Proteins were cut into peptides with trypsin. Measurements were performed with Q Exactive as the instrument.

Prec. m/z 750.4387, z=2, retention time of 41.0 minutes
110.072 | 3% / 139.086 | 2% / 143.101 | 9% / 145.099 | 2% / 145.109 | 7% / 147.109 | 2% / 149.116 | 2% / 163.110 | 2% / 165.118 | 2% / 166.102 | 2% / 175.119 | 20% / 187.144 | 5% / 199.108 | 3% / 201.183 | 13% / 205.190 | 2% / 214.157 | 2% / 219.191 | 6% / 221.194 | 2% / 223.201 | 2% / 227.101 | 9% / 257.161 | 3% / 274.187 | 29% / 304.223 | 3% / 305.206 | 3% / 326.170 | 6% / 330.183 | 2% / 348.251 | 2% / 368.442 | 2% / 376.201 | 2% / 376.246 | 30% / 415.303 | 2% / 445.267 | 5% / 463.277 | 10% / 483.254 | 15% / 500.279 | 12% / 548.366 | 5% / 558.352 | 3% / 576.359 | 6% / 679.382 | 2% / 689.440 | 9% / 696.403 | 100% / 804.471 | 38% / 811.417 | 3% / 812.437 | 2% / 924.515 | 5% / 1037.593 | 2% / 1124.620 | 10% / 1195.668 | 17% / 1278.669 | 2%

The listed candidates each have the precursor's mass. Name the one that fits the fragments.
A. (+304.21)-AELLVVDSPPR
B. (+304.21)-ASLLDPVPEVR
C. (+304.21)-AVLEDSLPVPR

Selected: B, (+304.21)-ASLLDPVPEVR.

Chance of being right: 99%
Matched peaks:
mz,ion
175.119,y1 +R
274.187,y2 +V
500.279,y4 +PE
696.403,y6 +PV
811.417,y7 +D
924.515,y8 +L
1037.593,y9 +L
1124.620,y10 +S
376.246,b1 +(+304.21)-A
463.277,b2 +S
576.359,b3 +L
689.440,b4 +L
804.471,b5 +D
257.161,y2-NH3
483.254,y4-NH3
679.382,y6-NH3
445.267,b2-H2O
558.352,b3-H2O
348.251,a1
548.366,a3
199.108,internal-PE-CO
227.101,internal-PE
326.170,internal-LDP